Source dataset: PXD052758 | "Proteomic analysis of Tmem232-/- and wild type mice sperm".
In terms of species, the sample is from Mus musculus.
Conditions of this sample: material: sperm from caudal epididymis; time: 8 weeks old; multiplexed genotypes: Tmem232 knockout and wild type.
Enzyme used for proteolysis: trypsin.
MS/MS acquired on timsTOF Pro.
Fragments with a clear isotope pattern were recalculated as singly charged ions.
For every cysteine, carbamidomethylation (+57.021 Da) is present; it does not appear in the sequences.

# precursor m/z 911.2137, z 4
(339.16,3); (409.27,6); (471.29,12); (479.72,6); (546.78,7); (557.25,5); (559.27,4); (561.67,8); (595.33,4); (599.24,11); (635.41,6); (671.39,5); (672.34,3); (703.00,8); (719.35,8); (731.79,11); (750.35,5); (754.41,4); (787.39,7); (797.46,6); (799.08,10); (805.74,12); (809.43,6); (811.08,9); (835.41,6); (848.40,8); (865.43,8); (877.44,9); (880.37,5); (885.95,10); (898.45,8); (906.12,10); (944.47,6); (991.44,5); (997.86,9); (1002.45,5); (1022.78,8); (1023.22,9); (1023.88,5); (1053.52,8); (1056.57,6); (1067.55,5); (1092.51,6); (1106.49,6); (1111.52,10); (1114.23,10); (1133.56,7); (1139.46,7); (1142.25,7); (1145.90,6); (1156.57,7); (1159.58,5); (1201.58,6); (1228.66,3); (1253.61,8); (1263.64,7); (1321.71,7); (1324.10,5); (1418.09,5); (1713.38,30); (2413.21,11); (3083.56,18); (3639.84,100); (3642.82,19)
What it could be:
1. TDPKDPAN[Deamidated]YILHAVLVHSGDNHGGHYVVYLNPK | 0.30
2. TDPKDPANYILHAVLVHSGDNHGGHYVVYLNPK via the M+1 peak | 0.25
Peak assignments for the leading candidate:
(339.16,3) = n/a; (409.27,6) = n/a; (471.29,12) = y4; (479.72,6) = n/a; (546.78,7) = n/a; (557.25,5) = b5; (559.27,4) = n/a; (561.67,8) = n/a; (595.33,4) = y10++; (599.24,11) = n/a; (635.41,6) = n/a; (671.39,5) = n/a; (672.34,3) = n/a; (703.00,8) = n/a; (719.35,8) = b13++; (731.79,11) = n/a; (750.35,5) = n/a; (754.41,4) = n/a; (787.39,7) = n/a; (797.46,6) = n/a; (799.08,10) = n/a; (805.74,12) = n/a; (809.43,6) = n/a; (811.08,9) = n/a; (835.41,6) = y15++; (848.40,8) = n/a; (865.43,8) = n/a; (877.44,9) = n/a; (880.37,5) = n/a; (885.95,10) = y32++++; (898.45,8) = n/a; (906.12,10) = n/a; (944.47,6) = n/a; (991.44,5) = n/a; (997.86,9) = n/a; (1002.45,5) = n/a; (1022.78,8) = n/a; (1023.22,9) = n/a; (1023.88,5) = n/a; (1053.52,8) = y19++; (1056.57,6) = n/a; (1067.55,5) = y29+++; (1092.51,6) = n/a; (1106.49,6) = n/a; (1111.52,10) = n/a; (1114.23,10) = n/a; (1133.56,7) = b31+++; (1139.46,7) = n/a; (1142.25,7) = n/a; (1145.90,6) = n/a; (1156.57,7) = n/a; (1159.58,5) = n/a; (1201.58,6) = n/a; (1228.66,3) = n/a; (1253.61,8) = n/a; (1263.64,7) = y23++; (1321.71,7) = n/a; (1324.10,5) = n/a; (1418.09,5) = n/a; (1713.38,30) = y31++; (2413.21,11) = y22; (3083.56,18) = n/a; (3639.84,100) = n/a; (3642.82,19) = n/a